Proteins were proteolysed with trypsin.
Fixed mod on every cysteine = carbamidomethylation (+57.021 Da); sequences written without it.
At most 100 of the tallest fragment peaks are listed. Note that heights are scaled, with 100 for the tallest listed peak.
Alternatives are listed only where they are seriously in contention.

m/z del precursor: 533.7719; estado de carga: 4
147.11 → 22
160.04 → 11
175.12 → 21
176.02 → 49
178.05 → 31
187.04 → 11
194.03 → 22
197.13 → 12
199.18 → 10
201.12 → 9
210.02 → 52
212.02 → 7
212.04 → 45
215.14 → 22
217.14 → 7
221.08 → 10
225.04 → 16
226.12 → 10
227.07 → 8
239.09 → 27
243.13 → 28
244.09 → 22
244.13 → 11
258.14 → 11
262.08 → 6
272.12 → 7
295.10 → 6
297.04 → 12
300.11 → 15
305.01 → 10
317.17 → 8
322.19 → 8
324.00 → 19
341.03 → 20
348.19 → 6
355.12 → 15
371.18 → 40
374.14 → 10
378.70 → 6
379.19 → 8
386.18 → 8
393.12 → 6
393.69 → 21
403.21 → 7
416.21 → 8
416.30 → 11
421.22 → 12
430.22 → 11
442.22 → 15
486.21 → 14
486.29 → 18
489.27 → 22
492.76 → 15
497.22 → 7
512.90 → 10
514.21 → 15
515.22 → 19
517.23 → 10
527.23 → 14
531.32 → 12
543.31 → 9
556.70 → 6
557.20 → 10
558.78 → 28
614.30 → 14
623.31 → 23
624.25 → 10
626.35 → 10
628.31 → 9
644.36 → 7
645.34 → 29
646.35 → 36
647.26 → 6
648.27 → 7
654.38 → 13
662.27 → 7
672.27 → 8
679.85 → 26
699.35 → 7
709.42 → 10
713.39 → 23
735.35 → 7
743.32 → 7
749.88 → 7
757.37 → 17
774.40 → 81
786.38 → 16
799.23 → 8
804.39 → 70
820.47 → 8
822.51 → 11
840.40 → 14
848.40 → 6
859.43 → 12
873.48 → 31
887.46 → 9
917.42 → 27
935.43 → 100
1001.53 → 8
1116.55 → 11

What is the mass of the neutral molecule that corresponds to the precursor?
Subtract 1.00728 from the m/z and multiply the result by 4: 2131.058 Da.

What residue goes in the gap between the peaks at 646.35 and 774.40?
A gap of 128.05 fits glutamine (Q), residue mass 128.06.

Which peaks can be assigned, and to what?
175.12,y1 +R
416.30,y3 +LK
531.32,y4 +D
646.35,y5 +D
774.40,y6 +Q
873.48,y7 +V
1001.53,y8 +Q
1116.55,y9 +D
558.78,y9^2
623.31,y10^2 +E
679.85,y11^2 +L
317.17,b3 +KGM
645.34,b6 +SQL
887.46,b8 +EL
378.70,y6-18^2
379.19,y6-17^2
492.76,y8-17^2
614.30,y10-18^2
386.18,b4-18
515.22,b5-17
628.31,b6-17
735.35,b13-17^2
486.21,internal LEDQ

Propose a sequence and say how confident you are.
KGMSQLELEDQVQDDLKR
P(correct): 99%

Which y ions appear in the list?
y1, y3, y4, y5, y6, y7, y8, y9, y10 and y11.

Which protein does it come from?
Coatomer subunit beta-1 (At4g31480, Q9SV21), residues 682 to 699; the same sequence is also encoded elsewhere (other genes: 1).

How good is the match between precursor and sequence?
The calculated value is m/z 533.7718, and the resulting error is +0.3 ppm.

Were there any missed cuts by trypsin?
missed=2; after K1 and K17.